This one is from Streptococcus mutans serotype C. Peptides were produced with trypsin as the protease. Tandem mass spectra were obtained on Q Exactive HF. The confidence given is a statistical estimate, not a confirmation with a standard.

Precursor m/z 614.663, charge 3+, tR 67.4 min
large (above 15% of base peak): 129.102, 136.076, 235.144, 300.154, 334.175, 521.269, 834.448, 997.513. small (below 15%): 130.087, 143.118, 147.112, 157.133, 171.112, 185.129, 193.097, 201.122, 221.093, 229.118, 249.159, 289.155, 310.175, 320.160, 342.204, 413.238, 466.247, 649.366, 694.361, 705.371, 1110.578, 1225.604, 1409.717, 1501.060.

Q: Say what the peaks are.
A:
147.112 y1 +K
310.175 y2 +Y
521.269 y4 +PN
649.366 y5 +K
834.448 y7 +GQ
997.513 y8 +Y
1110.578 y9 +L
1225.604 y10 +D
1409.717 y12 +AL
705.371 y12^2
171.112 b2 +LG
334.175 b3 +Y
129.102 y1-18
130.087 y1-17
143.118 a2
157.133 internal AL-28
185.129 internal AL
193.097 internal GY-28
201.122 internal LD-28
221.093 internal GY
229.118 internal LD
300.154 internal ALD
320.160 internal GYV
413.238 internal ALDL
136.076 imm. Y

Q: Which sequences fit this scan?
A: LGYVALDLYGQKPNYK
Chance of being right: 99%

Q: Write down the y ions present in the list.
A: y1, y2, y4, y5, y7, y8, y9, y10 and y12.

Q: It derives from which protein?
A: Inositol monophosphatase family protein (IGS65_002575, A0AAX1K3Q8), residues 216 to 231.